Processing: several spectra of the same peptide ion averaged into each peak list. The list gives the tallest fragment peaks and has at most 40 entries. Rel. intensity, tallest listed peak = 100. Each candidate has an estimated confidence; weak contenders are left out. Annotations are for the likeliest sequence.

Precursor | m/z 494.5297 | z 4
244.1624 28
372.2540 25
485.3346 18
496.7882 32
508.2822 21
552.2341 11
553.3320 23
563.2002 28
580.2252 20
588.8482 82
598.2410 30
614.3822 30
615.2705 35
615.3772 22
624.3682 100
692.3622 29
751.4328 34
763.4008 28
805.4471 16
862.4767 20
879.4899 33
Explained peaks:
244.1624 → y2+
372.2540 → y3+
485.3346 → y4+
614.3822 → y5+
751.4328 → y6+
879.4899 → y7+
496.7882 → y8++
553.3320 → y9++
588.8482 → y10++
624.3682 → y11++
615.2705 → b6+
862.4767 → y7-NH3+
598.2410 → b6-NH3+
508.2822 → int HELK
615.3772 → y5+ iso1
Potential peptides:
1. LNNN(+0.98)GTLAALLQHELKPK (65%)
2. LN(+0.98)NNGTLAALLQHELKPK (20%)
3. LNN(+0.98)NGTLAALLQHELKPK (15%)

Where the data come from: Sample source (organism): Zea mays. Fragmentation by CID.